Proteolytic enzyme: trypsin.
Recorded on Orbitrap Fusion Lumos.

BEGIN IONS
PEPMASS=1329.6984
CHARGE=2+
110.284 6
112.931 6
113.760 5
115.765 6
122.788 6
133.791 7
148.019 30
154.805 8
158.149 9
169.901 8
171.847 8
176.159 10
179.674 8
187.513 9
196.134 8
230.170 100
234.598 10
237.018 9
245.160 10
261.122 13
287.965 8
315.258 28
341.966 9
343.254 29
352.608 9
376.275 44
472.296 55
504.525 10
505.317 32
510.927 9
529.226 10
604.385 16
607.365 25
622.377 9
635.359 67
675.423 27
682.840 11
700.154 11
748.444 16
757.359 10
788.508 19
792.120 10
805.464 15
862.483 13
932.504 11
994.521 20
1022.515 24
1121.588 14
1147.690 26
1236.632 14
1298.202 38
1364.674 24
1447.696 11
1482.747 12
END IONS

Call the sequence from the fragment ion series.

The 2+ precursor at m/z 1329.6984 corresponds to a neutral mass of 2657.382 Da.

y ladder from the C-terminus, baseline water + proton = 19.018:
y1 376.275: +357.257 = K(+229.16)
y2 505.317: +129.042 = E
y3 604.385: +99.068 = V
y4 675.423: +71.038 = A
y5 788.508: +113.085 = L/I
y? 1147.690: +359.182 = a gap, left open
Difference between MH+ and the last y ion: 1510.70 = a gap, left open

From the N-terminus, the b series, with one proton (1.007) as its origin:
b1 343.254: +342.247 = L/I with the terminal +229.16
b2 472.296: +129.042 = E
b3 635.359: +163.063 = Y
b4 748.444: +113.085 = L/I
b5 805.464: +57.020 = G
b6 862.483: +57.019 = G
b7 1022.515: +160.032 = C(+57.02)
b8 1121.588: +99.073 = V
b10 1364.674: +243.086 = a mass that would fit D + Q, or E + N, or G + W

b 1364.674 plus y 1147.690 differs from the neutral mass plus two protons by 147.03 = M(+15.99)

These singly charged ions give only part of the sequence: (+229.16)-LEYLGGC(+57.02)V{243.086}M(+15.99){359.182}LAVEK(+229.16). L is written for L/I.

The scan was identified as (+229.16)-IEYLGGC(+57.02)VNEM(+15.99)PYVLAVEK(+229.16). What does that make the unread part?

- NE: calculated 243.086, observed 243.086
- PYV: calculated 359.185, observed 359.182
Whole peptide: calculated 2657.385 Da, measured 2657.382.

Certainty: 99%
What each peak is: 230.170 [intact tag], 261.122 [int. PY], 315.258 [a1], 343.254 [b1], 376.275 [y1], 472.296 [b2], 505.317 [y2], 604.385 [y3], 607.365 [a3], 635.359 [b3], 675.423 [y4], 748.444 [b4], 788.508 [y5], 805.464 [b5], 862.483 [b6], 994.521 [a7], 1022.515 [b7], 1121.588 [b8], 1147.690 [y8], 1364.674 [b10]